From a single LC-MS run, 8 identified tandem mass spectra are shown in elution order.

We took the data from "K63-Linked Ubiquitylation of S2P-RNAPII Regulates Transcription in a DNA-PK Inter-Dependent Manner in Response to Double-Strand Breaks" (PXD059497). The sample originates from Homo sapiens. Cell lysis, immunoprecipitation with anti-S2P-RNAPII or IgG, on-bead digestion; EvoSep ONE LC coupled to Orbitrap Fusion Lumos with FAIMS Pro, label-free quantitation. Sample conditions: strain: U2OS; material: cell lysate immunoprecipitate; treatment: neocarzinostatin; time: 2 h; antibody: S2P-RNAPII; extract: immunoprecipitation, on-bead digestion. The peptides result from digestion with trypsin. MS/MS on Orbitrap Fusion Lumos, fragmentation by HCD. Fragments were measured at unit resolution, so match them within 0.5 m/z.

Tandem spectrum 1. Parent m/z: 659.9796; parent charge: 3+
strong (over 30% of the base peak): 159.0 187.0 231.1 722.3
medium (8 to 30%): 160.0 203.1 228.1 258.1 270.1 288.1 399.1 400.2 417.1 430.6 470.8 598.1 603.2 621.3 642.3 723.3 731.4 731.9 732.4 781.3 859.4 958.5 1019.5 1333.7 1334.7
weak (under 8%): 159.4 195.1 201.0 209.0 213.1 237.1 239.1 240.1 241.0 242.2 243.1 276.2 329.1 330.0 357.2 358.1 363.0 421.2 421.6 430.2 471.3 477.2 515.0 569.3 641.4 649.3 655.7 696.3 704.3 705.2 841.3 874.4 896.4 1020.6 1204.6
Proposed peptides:
1. SVTEVKEMDVHTGSNSEK as its M+1 isotope 99%
Chemical formula: C80H133N23O33S; Backbone bonds with an ion: 12 of 17; Species: Homo sapiens; Precursor neutral mass: 1976.917 Da (M+1 peak); Stretches of unproven order: S1-V2, M8-D9, G13-S14, N15-S16, E17-K18
Peak identities:
| m/z | ion |
|---|---|
| 276.2 | y2 |
| 477.2 | y4 |
| 239.1 | y4^2 |
| 621.3 | y6 |
| 722.3 | y7 |
| 859.4 | y8 |
| 430.2 | y8^2 |
| 958.5 | y9 |
| 1204.6 | y11 |
| 1333.7 | y12 |
| 731.4 | y13^2 |
| 781.3 | y14^2 |
| 187.0 | b2 |
| 288.1 | b3 |
| 417.1 | b4 |
| 1019.5 | b9 |
| 258.1 | y2-18 |
| 704.3 | y7-18 |
| 705.2 | y7-17 |
| 470.8 | y9-18^2 |
| 270.1 | b3-18 |
| 399.1 | b4-18 |
| 159.0 | a2 |
| 603.2 | y6-18 or y11^2 |
| 723.3 | y7 M+1 |
| 1020.6 | b9 M+1 |
| 1334.7 | y12 M+1 |

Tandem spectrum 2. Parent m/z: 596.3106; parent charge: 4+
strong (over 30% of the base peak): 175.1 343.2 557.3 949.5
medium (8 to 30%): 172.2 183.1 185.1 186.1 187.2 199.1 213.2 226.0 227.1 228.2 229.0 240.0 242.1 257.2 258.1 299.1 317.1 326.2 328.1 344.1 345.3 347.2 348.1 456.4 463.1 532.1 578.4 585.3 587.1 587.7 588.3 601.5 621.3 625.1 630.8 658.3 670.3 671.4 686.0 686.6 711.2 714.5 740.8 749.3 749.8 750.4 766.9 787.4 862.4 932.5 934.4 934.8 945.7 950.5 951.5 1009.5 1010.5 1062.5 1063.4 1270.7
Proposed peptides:
1. KKGVSTLC(cam)EEHVEPETTLPAR as its M+1 isotope 99%
Chemical formula: C101H169N29O35S; Backbone bonds with an ion: 9 of 20; Species: Homo sapiens; Precursor neutral mass: 2381.213 Da (M+1 peak); Stretches of unproven order: G3-L7, C8-E13, P19-A20
Peak identities:
| m/z | ion |
|---|---|
| 175.1 | y1 |
| 343.2 | y3 |
| 172.2 | y3^2 |
| 456.4 | y4 |
| 557.3 | y5 |
| 658.3 | y6 |
| 787.4 | y7 |
| 257.2 | b2 |
| 714.5 | b7 |
| 749.8 | b13^2 |
| 862.4 | b15^2 |
| 326.2 | y3-17 |

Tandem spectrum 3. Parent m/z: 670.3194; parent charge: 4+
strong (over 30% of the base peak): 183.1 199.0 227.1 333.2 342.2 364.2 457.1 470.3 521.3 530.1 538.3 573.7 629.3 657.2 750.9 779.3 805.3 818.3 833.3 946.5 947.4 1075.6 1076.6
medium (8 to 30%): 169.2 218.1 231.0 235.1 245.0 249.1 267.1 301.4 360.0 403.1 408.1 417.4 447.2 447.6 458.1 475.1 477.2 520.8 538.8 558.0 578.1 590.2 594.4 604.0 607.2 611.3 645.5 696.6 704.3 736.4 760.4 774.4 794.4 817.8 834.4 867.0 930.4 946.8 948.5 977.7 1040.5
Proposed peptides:
1. LPEHPEGGEPEDDEAPAKGKFNWK as its M+1 isotope 90%
Chemical formula: C119H173N31O40; Backbone bonds with an ion: 9 of 23; Species: Homo sapiens; Precursor neutral mass: 2677.248 Da (M+1 peak); Stretches of unproven order: L1-H4, P5-G7, G8-E9, E11-A15, P16-K18, G19-K20, W23-K24
Peak identities:
| m/z | ion |
|---|---|
| 333.2 | y2 |
| 447.2 | y3 |
| 594.4 | y4 |
| 779.3 | y6 |
| 1075.6 | y9 |
| 538.3 | y9^2 |
| 818.3 | y14^2 |
| 477.2 | b4 |
| 760.4 | b7 |
| 946.5 | b9 |
| 183.1 | a2 |

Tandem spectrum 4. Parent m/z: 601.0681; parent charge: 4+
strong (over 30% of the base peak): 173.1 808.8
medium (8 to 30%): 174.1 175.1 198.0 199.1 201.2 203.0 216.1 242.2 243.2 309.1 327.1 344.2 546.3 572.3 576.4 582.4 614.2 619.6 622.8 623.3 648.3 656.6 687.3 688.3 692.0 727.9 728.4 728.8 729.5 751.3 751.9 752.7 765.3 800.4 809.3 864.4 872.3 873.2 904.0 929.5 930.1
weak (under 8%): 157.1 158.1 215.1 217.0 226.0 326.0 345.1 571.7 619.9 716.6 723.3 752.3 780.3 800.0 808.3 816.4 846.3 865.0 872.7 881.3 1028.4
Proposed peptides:
1. SLQSQLQNKESEVLEGAERVR as its M+1 isotope 99%
Chemical formula: C99H170N32O37; Backbone bonds with an ion: 10 of 20; Species: Homo sapiens; Precursor neutral mass: 2400.243 Da (M+1 peak); Stretches of unproven order: S1-L2, Q3-Q5, K9-E10, S11-V13, G16-V20
Peak identities:
| m/z | ion |
|---|---|
| 175.1 | y1 |
| 344.2 | y6^2 |
| 816.4 | y7 |
| 929.5 | y8 |
| 623.3 | y11^2 |
| 751.9 | y13^2 |
| 808.8 | y14^2 |
| 872.7 | y15^2 |
| 619.9 | y16^3 |
| 201.2 | b2 |
| 157.1 | y1-18 |
| 158.1 | y1-17 |
| 881.3 | b8-18 |
| 173.1 | a2 |
| 687.3 | y6 or y12^2 |

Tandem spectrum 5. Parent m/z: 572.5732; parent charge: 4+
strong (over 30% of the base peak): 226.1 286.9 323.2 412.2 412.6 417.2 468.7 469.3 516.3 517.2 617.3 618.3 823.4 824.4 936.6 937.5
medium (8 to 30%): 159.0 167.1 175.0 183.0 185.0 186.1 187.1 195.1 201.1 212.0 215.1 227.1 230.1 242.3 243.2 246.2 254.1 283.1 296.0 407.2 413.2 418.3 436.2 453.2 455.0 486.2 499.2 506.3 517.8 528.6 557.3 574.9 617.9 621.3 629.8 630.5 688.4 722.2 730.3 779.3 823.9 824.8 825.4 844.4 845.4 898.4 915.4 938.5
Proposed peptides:
1. HRLVTTDLPPQLANLTVANGR as its M+1 isotope 99%
Chemical formula: C99H168N32O30; Backbone bonds with an ion: 13 of 20; Species: Homo sapiens; Precursor neutral mass: 2286.264 Da (M+1 peak); Stretches of unproven order: H1-L3, T5-D7, P10-Q11, A18-G20
Peak identities:
| m/z | ion |
|---|---|
| 175.0 | y1 |
| 417.2 | y4 |
| 516.3 | y5 |
| 617.3 | y6 |
| 730.3 | y7 |
| 844.4 | y8 |
| 915.4 | y9 |
| 407.2 | b3 |
| 506.3 | b4 |
| 823.4 | b7 |
| 412.2 | b7^2 |
| 936.6 | b8 |
| 468.7 | b8^2 |
| 517.2 | b9^2 |
| 629.8 | b11^2 |
| 722.2 | b13^2 |
| 215.1 | y2-17 |
| 418.3 | y4 M+1 |
| 845.4 | y8 M+1 |
| 937.5 | b8 M+1 |

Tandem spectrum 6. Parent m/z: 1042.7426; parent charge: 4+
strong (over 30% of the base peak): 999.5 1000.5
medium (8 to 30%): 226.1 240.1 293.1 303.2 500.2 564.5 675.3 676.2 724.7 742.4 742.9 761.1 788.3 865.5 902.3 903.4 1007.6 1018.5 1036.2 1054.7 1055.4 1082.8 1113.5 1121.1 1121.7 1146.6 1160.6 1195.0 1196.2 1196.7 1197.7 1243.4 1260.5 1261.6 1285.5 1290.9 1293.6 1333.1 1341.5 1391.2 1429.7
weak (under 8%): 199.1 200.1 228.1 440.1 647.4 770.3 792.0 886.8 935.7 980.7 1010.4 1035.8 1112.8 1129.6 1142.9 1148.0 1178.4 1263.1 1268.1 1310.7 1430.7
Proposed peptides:
1. LNESQAPKADNNFNKEQQNAFYEILNM(ox)PNLNEEQR as its M+1 isotope 90%
Chemical formula: C177H272N52O63S; Backbone bonds with an ion: 12 of 34; Species: Staphylococcus aureus; Precursor neutral mass: 4166.941 Da (M+1 peak); Stretches of unproven order: L1-N2, E3-F13, N14-A20, Y22-E23, N31-E33, Q34-R35
Peak identities:
| m/z | ion |
|---|---|
| 303.2 | y2 |
| 675.3 | y5 |
| 788.3 | y6 |
| 902.3 | y7 |
| 999.5 | y8 |
| 500.2 | y8^2 |
| 1146.6 | y9 |
| 1260.5 | y10 |
| 228.1 | b2 |
| 1429.7 | b13 |
| 1121.7 | b20^2 |
| 1195.0 | b21^2 |
| 1341.5 | b23^2 |
| 1129.6 | y9-17 |
| 676.2 | y5 M+1 |
| 1000.5 | y8 M+1 |
| 1261.6 | y10 M+1 |
| 1430.7 | b13 M+1 |

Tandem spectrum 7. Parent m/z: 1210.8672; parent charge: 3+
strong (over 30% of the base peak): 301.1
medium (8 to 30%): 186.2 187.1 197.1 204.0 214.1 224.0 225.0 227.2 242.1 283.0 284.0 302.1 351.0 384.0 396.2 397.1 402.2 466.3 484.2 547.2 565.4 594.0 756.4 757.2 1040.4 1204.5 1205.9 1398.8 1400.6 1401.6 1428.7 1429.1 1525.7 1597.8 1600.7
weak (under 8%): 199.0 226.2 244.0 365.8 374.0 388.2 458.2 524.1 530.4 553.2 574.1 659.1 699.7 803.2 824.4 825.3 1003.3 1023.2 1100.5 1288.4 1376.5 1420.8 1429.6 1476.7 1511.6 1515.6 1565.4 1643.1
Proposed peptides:
1. QLGDSSGEGPEFVEEEEEVALRSDSEGSDYTPGK as its M+1 isotope 90%
Chemical formula: C151H229N39O65; Backbone bonds with an ion: 13 of 33; Species: Homo sapiens; Precursor neutral mass: 3629.580 Da (M+1 peak); Stretches of unproven order: Q1-L2, G3-S5, S6-E8, P10-F12, V13-A20, R22-D24, S25-E26, G27-D29, G33-K34
Peak identities:
| m/z | ion |
|---|---|
| 204.0 | y2 |
| 301.1 | y3 |
| 402.2 | y4 |
| 565.4 | y5 |
| 824.4 | y8 |
| 1040.4 | y10 |
| 1398.8 | y13 |
| 699.7 | y13^2 |
| 1511.6 | y14 |
| 1400.6 | y25^2 |
| 1428.7 | y26^2 |
| 1565.4 | y29^2 |
| 242.1 | b2 |
| 1204.5 | b12 |
| 186.2 | y2-18 |
| 547.2 | y5-18 |
| 224.0 | b2-18 |
| 396.2 | b4-18 |
| 397.1 | b4-17 |
| 484.2 | b5-17 |
| 214.1 | a2 |
| 283.0 | y5^2 or y3-18 |
| 756.4 | y14^2 or b8-18 |

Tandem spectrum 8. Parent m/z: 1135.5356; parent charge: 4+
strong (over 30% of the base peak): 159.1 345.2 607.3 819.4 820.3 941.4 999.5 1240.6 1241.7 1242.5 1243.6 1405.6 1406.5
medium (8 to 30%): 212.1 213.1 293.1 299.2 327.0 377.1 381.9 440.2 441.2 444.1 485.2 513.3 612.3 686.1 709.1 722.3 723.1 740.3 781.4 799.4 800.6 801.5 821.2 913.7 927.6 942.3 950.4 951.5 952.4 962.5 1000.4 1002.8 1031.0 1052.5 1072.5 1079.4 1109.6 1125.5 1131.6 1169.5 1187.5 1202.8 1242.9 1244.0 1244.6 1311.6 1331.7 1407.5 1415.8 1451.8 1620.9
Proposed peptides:
1. KVTANTAIYYDPNPQSTVVAEDQEWVNVYYEMPDFDVAR as its M+1 isotope 90%
Chemical formula: C204H297N49O67S; Backbone bonds with an ion: 13 of 38; Species: Homo sapiens; Precursor neutral mass: 4538.113 Da (M+1 peak); Stretches of unproven order: K1-I8, P12-A20, E21-V28, F35-D36, V37-R39
Peak identities:
| m/z | ion |
|---|---|
| 345.2 | y3 |
| 607.3 | y5 |
| 722.3 | y6 |
| 819.4 | y7 |
| 950.4 | y8 |
| 1079.4 | y9 |
| 1242.5 | y10 |
| 1405.6 | y11 |
| 1202.8 | y19^2 |
| 799.4 | b8 |
| 962.5 | b9 |
| 1125.5 | b10 |
| 1240.6 | b11 |
| 781.4 | b8-18 |
| 1451.8 | b13 or b26-18^2 |
| 159.1 | imm W |
| 1406.5 | y11 M+1 |